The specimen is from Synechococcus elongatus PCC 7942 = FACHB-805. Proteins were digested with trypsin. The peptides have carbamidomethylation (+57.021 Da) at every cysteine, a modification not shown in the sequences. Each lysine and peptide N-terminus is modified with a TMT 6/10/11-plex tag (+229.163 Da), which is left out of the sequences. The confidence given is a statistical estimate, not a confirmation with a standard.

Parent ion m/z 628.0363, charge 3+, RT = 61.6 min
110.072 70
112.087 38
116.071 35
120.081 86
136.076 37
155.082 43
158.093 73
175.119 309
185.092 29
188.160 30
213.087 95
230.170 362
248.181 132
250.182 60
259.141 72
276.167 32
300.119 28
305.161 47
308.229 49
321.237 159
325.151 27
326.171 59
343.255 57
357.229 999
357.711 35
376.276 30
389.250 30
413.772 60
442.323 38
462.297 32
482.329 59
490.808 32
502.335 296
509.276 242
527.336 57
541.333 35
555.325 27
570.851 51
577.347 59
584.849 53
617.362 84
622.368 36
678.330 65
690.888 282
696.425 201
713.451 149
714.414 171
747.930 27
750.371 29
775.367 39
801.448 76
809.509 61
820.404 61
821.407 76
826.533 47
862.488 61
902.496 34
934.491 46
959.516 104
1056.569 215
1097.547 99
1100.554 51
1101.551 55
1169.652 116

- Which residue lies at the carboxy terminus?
  Arginine, symbol R.

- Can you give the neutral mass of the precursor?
  1881.087 Da, where the mass equals 3 times (m/z − 1.00728).

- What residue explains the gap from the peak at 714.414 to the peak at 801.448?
  Peak-to-peak difference 87.034; matches serine (S), residue mass 87.032.

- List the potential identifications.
  1) LRVDLPGTSPDLITR (0.99)

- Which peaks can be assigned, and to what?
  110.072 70 unknown
112.087 38 immonium R-NH3
116.071 35 unknown
120.081 86 unknown
136.076 37 unknown
155.082 43 PG internal
158.093 73 y1-NH3
175.119 309 y1
185.092 29 SP internal
188.160 30 unknown
213.087 95 PD internal
230.170 362 cleaved tag
248.181 132 unknown
250.182 60 b2 2+
259.141 72 y2-NH3
276.167 32 y2
300.119 28 SPD internal
305.161 47 unknown
308.229 49 unknown
321.237 159 unknown
325.151 27 unknown
326.171 59 DLP internal
343.255 57 b1
357.229 999 b4 2+
357.711 35 y6 2+
376.276 30 unknown
389.250 30 y3
413.772 60 b5 2+
442.323 38 unknown
462.297 32 b6 2+
482.329 59 b2-NH3
490.808 32 b7 2+
502.335 296 y4
509.276 242 unknown
527.336 57 unknown
541.333 35 b8 2+
555.325 27 unknown
570.851 51 unknown
577.347 59 unknown
584.849 53 b9 2+
617.362 84 y5
622.368 36 unknown
678.330 65 unknown
690.888 282 b11 2+
696.425 201 b4-NH3
713.451 149 b4
714.414 171 y6
747.930 27 unknown
750.371 29 unknown
775.367 39 unknown
801.448 76 y7
809.509 61 b5-NH3
820.404 61 unknown
821.407 76 unknown
826.533 47 b5
862.488 61 unknown
902.496 34 y8
934.491 46 unknown
959.516 104 y9
1056.569 215 y10
1097.547 99 unknown
1100.554 51 unknown
1101.551 55 unknown
1169.652 116 y11

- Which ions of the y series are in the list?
  y1, y2, y3, y4, y5, y6, y7, y8, y9, y10 and y11.